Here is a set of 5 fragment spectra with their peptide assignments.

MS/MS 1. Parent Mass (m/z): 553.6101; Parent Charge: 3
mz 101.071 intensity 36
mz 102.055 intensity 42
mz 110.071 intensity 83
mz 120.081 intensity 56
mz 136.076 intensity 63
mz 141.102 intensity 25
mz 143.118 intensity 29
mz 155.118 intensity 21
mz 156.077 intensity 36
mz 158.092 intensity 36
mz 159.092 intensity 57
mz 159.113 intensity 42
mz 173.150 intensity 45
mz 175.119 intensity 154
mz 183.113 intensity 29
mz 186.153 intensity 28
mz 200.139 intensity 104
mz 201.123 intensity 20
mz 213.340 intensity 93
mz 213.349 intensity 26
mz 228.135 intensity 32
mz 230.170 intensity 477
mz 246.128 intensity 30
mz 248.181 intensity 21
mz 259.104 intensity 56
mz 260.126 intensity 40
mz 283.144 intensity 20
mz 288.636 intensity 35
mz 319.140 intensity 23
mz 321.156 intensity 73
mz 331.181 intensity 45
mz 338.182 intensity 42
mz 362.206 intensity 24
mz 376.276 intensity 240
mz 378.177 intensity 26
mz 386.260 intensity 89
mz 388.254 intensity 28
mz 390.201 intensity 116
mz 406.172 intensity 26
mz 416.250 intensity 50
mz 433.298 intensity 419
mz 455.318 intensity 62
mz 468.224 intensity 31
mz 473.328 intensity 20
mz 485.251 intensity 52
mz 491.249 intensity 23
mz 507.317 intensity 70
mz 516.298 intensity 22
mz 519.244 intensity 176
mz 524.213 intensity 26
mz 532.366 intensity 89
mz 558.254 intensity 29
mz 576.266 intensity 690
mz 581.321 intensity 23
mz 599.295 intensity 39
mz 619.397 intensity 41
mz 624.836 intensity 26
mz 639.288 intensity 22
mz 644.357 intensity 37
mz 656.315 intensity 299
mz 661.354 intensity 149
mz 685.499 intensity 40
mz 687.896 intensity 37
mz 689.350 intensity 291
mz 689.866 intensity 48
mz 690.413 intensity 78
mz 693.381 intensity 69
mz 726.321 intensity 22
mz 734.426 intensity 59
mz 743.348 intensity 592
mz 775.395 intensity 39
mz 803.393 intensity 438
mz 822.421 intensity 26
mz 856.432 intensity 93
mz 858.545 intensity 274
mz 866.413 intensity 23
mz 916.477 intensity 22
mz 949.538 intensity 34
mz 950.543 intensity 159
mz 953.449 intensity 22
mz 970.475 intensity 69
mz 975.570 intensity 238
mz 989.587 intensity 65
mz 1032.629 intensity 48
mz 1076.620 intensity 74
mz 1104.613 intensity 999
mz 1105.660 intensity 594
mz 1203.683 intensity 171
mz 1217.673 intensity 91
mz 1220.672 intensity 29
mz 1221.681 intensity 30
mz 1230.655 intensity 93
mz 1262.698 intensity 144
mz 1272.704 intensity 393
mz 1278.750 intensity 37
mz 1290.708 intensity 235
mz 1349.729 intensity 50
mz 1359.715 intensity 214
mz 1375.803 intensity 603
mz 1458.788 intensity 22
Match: (+229.16)-C(+57.02)EGINISGNFYR, 99%
Modified residues: a TMT 6/10/11-plex tag on the N-terminus and carbamidomethylation on C1 | Stretches of unproven order: none
Labelled peaks:
- 102.055: immonium E
- 120.081: immonium F
- 136.076: immonium Y
- 158.092: y1-NH3
- 175.119: y1
- 230.170: whole tag
- 259.104: int. SGN
- 319.140: int. GNF
- 321.156: y2-NH3
- 338.182: y2
- 362.206: a1
- 390.201: b1
- 406.172: int. SGNF
- 468.224: y3-NH3
- 485.251: y3
- 491.249: a2
- 519.244: b2
- 558.254: b3-H2O
- 576.266: b3
- 599.295: y4
- 639.288: y5-NH3
- 656.315: y5
- 661.354: a4
- 689.350: b4
- 726.321: y6-NH3
- 743.348: y6
- 775.395: a5
- 803.393: b5
- 856.432: y7
- 916.477: b6
- 953.449: y8-NH3
- 970.475: y8

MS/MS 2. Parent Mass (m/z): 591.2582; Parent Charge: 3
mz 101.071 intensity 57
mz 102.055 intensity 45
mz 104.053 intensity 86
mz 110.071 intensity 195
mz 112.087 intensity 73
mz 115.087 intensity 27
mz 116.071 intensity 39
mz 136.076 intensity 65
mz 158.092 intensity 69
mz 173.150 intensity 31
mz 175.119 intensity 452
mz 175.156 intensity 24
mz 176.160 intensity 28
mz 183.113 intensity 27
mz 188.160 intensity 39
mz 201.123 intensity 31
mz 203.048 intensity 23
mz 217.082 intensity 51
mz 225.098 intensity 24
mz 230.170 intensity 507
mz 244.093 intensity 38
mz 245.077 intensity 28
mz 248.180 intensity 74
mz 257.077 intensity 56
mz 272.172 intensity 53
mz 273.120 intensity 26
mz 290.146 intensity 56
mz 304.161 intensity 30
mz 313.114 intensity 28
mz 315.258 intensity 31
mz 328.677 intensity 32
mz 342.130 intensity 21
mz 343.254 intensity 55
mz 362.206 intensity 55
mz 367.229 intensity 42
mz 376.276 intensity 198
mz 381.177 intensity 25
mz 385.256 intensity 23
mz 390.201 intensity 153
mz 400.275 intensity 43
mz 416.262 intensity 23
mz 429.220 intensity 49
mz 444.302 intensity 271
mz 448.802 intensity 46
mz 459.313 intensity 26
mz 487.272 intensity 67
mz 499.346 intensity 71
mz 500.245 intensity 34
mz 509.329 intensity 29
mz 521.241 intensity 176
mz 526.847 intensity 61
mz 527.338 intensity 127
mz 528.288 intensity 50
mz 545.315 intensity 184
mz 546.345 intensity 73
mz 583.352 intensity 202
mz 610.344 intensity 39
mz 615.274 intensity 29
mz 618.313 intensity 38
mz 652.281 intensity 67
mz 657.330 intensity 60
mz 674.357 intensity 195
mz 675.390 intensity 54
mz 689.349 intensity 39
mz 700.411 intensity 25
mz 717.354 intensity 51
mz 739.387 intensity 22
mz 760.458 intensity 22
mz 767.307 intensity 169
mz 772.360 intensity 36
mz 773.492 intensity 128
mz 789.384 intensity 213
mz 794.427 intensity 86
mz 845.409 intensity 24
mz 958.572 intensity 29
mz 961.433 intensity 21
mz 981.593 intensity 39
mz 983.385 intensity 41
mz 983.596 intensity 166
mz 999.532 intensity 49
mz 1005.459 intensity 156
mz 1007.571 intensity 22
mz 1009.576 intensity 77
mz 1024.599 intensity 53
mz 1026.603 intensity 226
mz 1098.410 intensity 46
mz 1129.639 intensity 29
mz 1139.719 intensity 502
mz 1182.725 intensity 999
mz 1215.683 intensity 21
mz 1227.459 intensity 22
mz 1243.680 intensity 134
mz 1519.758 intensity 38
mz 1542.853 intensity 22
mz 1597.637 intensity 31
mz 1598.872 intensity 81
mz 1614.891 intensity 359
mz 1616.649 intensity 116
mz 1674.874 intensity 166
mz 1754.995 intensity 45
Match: (+229.16)-C(+57.02)MMDTDDEVRDR, 99%
Modified residues: a TMT 6/10/11-plex tag on the N-terminus and carbamidomethylation on C1 | Stretches of unproven order: T5-D6, V9-R10
Labelled peaks:
- 102.055: immonium E
- 104.053: immonium M
- 112.087: immonium R-NH3
- 158.092: y1-NH3
- 175.119: y1
- 230.170: whole tag
- 273.120: y2-NH3
- 290.146: y2
- 328.677: y5-H2O++
- 362.206: a1
- 390.201: b1
- 429.220: y3-NH3
- 500.245: int. DEVR
- 521.241: b2
- 528.288: y4-NH3
- 545.315: y4
- 652.281: b3
- 657.330: y5-NH3
- 674.357: y5
- 767.307: b4
- 772.360: y6-NH3
- 789.384: y6
- 983.385: b6
- 1005.459: y8
- 1098.410: b7
- 1227.459: b8
- 1597.637: b11

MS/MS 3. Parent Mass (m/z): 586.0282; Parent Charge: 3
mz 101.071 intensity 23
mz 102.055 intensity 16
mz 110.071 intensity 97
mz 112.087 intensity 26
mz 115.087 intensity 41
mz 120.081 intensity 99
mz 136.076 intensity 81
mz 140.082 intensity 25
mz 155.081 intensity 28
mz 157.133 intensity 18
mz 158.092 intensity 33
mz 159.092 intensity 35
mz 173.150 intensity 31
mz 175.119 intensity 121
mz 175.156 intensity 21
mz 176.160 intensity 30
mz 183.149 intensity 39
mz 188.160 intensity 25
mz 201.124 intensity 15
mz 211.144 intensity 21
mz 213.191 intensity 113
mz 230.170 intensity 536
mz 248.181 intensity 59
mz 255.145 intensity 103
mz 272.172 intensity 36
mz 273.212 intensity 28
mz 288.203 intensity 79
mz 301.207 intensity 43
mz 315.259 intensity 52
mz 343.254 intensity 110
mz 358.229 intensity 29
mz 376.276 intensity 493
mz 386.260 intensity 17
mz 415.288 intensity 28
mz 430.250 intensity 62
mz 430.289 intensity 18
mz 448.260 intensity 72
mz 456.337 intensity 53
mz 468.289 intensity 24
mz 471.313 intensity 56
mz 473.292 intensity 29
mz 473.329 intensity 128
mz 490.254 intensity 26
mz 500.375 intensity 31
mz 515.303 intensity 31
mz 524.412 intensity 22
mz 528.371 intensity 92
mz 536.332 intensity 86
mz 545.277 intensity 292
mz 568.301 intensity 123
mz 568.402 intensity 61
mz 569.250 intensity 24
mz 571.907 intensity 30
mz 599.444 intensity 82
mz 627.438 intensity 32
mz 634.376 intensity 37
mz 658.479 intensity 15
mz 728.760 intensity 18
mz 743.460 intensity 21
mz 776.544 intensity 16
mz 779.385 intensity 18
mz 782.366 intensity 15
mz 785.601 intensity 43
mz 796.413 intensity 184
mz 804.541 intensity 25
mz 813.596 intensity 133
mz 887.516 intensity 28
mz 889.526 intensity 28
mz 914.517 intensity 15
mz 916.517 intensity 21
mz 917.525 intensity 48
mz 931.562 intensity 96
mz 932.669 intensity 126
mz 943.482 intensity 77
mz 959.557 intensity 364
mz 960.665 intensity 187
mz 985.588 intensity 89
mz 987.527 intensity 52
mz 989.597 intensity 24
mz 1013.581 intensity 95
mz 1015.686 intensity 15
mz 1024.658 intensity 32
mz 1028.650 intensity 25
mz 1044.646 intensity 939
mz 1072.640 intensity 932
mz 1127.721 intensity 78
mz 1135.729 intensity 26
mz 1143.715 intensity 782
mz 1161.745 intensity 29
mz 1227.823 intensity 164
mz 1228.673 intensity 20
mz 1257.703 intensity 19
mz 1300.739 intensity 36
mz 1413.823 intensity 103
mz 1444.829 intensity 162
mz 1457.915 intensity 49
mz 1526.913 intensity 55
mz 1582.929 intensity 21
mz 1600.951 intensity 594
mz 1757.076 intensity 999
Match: (+229.16)-LLK(+229.16)FPLGPC(+57.02)PR, 90%
Modified residues: a TMT 6/10/11-plex tag on the N-terminus, a TMT 6/10/11-plex tag on K3 and carbamidomethylation on C9 | Stretches of unproven order: P5-G7, P8-C9
Labelled peaks:
- 112.087: immonium R-NH3
- 120.081: immonium F
- 158.092: y1-NH3
- 175.119: y1
- 230.170: whole tag
- 255.145: y2-NH3
- 272.172: y2
- 315.259: a1
- 343.254: b1
- 456.337: b2
- 569.250: y5-NH3
- 779.385: y7-NH3
- 785.601: a3
- 796.413: y7
- 813.596: b3
- 932.669: a4
- 943.482: y8
- 960.665: b4
- 1227.823: b7
- 1300.739: y9
- 1413.823: y10

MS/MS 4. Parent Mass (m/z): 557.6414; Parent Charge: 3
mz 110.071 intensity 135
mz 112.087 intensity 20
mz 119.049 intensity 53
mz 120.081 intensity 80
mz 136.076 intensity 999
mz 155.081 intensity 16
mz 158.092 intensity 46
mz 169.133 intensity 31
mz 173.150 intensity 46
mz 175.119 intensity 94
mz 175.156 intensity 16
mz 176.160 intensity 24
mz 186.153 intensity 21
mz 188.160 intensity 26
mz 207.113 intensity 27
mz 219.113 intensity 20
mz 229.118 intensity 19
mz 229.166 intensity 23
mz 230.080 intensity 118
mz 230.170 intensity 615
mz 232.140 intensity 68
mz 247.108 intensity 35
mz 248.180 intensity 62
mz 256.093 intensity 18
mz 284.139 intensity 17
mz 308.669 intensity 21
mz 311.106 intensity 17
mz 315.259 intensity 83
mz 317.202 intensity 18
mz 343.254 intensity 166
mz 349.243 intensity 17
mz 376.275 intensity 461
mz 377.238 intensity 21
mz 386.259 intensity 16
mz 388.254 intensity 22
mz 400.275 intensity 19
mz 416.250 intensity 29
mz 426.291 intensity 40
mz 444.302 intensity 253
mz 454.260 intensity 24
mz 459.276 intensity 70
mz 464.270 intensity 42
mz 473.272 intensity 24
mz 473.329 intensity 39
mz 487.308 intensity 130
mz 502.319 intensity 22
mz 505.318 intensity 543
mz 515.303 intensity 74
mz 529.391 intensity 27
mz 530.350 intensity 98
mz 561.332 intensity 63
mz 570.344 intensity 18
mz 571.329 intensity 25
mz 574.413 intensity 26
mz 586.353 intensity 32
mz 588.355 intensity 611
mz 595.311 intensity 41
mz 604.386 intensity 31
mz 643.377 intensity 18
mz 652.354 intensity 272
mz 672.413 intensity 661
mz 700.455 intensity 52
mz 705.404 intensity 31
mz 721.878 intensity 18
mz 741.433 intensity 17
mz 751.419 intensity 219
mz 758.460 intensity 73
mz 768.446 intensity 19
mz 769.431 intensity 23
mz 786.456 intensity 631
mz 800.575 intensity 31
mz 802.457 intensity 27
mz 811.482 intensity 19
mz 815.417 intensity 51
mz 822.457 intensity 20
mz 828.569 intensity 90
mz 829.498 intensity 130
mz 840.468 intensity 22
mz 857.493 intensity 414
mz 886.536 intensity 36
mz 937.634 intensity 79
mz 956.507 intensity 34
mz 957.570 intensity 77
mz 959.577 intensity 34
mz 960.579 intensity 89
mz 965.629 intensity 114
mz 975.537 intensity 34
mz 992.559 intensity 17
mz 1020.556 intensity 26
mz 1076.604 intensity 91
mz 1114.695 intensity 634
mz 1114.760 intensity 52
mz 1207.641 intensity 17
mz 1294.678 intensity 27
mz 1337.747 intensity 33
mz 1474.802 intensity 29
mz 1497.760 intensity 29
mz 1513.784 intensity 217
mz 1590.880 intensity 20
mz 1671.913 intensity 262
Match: (+229.16)-FSMPGFK(+229.16)GEGR, 90%
Modified residues: a TMT 6/10/11-plex tag on the N-terminus and a TMT 6/10/11-plex tag on K7 | Stretches of unproven order: P4-E9
Labelled peaks:
- 112.087: immonium R-NH3
- 120.081: immonium F
- 158.092: y1-NH3
- 175.119: y1
- 230.170: whole tag
- 232.140: y2
- 349.243: a1
- 377.238: b1
- 464.270: b2
- 595.311: b3
- 1076.604: y8
- 1207.641: y9
- 1294.678: y10

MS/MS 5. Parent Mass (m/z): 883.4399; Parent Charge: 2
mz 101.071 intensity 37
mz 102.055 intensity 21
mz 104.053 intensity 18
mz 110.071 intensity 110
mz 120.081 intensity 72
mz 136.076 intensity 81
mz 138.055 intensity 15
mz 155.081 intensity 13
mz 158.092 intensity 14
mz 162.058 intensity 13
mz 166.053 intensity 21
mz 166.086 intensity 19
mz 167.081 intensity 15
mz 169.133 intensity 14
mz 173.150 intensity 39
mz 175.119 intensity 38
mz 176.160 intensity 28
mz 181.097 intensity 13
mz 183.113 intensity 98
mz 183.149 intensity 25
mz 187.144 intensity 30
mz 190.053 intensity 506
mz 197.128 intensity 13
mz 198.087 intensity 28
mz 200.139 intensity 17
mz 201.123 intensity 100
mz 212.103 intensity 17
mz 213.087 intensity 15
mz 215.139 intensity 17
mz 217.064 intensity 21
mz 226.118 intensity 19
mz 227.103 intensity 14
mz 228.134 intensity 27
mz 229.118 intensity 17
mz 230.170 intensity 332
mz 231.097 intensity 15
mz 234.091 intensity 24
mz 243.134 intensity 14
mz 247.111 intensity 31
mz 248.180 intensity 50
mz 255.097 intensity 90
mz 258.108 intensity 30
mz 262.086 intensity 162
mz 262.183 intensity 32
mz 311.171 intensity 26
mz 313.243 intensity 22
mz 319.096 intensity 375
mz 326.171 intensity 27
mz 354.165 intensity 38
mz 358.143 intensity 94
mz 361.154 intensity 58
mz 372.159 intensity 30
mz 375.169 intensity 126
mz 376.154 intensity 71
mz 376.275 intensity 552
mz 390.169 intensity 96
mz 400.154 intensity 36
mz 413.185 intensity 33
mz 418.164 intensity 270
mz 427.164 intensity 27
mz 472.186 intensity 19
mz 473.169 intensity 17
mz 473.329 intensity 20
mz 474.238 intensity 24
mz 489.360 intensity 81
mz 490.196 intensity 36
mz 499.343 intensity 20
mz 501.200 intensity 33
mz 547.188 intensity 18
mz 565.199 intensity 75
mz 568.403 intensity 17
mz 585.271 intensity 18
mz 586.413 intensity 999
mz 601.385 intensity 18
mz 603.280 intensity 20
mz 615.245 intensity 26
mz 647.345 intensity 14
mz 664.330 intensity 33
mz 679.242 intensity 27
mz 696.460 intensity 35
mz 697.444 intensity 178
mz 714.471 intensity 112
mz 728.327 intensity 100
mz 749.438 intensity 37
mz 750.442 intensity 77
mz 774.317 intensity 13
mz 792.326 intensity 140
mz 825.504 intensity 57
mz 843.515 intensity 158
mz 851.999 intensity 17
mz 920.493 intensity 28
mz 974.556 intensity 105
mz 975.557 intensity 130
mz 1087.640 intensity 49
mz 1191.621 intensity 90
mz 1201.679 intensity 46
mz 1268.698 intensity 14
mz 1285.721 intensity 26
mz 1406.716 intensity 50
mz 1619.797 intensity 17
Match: (+42.01)-M(+15.99)EVM(+15.99)NLMEQPIK(+229.16), 99%
Modified residues: acetylation on the N-terminus, oxidation on M1, oxidation on M4 and a TMT 6/10/11-plex tag on K12 | Stretches of unproven order: none
Labelled peaks:
- 101.071: immonium Q
- 102.055: immonium E
- 104.053: immonium M
- 162.058: a1
- 190.053: b1
- 200.139: int. NL-CO
- 201.123: int. EV-CO
- 226.118: int. QP
- 228.134: int. NL
- 229.118: int. EV
- 230.170: whole tag
- 234.091: int. M(+15.99)N-CO
- 247.111: int. VM(+15.99)
- 255.097: b2-CH4SO
- 258.108: int. EQ
- 262.086: int. M(+15.99)N
- 319.096: b2
- 354.165: b3-CH4SO
- 358.143: int. EVM(+15.99)-H2O
- 361.154: int. VM(+15.99)N
- 375.169: int. M(+15.99)NL
- 376.154: int. EVM(+15.99)
- 376.275: y1
- 390.169: a3
- 400.154: b3-H2O
- 418.164: b3
- 474.238: int. VM(+15.99)NL
- 489.360: y2
- 490.196: int. EVM(+15.99)N
- 501.200: b4-CH4SO
- 547.188: b4-H2O
- 565.199: b4
- 568.403: y3-H2O
- 586.413: y3
- 615.245: b5-CH4SO
- 679.242: b5
- 696.460: y4-H2O
- 697.444: y4-NH3
- 714.471: y4
- 728.327: b6-CH4SO
- 774.317: b6-H2O
- 792.326: b6
- 825.504: y5-H2O
- 843.515: y5
- 974.556: y6
- 1087.640: y7
- 1201.679: y8

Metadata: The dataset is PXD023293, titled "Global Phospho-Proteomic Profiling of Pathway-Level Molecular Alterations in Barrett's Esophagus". The sample comes from Homo sapiens. Cleaved with trypsin. MS used: Q Exactive HF-X. Fragment peaks have been charge-reduced to 1+ wherever their charge could be determined.